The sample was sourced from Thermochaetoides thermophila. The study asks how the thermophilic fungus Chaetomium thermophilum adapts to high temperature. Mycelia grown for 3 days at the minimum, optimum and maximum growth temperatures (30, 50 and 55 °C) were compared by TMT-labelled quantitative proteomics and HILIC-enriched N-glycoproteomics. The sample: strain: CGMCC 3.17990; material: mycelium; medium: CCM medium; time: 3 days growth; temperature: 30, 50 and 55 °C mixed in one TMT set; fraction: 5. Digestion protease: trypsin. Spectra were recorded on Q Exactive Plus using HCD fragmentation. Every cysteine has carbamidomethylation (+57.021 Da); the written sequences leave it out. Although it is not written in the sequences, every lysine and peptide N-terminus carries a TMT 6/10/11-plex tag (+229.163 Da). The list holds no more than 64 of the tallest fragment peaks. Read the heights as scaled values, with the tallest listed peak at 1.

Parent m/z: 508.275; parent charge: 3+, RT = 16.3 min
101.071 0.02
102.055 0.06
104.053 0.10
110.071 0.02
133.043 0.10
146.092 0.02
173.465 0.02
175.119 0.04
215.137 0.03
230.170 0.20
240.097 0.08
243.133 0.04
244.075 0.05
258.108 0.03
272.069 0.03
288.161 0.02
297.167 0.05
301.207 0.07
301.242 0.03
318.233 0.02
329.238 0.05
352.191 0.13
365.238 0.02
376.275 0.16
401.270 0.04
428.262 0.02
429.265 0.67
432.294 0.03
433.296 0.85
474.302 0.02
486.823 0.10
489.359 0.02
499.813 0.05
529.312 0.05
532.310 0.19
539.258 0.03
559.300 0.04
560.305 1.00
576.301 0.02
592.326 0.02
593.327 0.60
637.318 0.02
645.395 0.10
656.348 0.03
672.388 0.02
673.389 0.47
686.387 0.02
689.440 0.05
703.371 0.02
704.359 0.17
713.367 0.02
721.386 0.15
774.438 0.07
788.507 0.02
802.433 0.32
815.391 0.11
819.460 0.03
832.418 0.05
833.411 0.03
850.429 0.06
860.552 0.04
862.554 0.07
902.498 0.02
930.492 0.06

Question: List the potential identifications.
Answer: AQMLEQCGK
Reliability: 0.99

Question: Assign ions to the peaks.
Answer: 101.071: immonium Q | 102.055: immonium E | 104.053: immonium M | 133.043: immonium C(cam) | 215.137: internal-LE-CO | 230.170: cleaved tag | 240.097: internal-EQ-H2O | 243.133: internal-LE | 258.108: internal-EQ | 297.167: y3(2+) | 301.207: b1 | 376.275: y1 | 401.270: a2 | 429.265: b2 | 433.296: y2 | 532.310: a3 | 560.305: b3 | 576.301: y3-NH3 | 593.327: y3 | 645.395: a4 | 673.389: b4 | 703.371: y4-H2O | 704.359: y4-NH3 | 721.386: y4 | 774.438: a5 | 802.433: b5 | 832.418: y5-H2O | 850.429: y5 | 902.498: a6 | 930.492: b6

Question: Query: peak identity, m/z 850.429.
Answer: At m/z 850.429: y5, corresponding to the last 5 residues (EQCGK), charge 1+.

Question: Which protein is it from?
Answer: Tryptophan synthase (CTHT_0000630, G0RYU7, Chaetomium thermophilum), residues 515 to 523.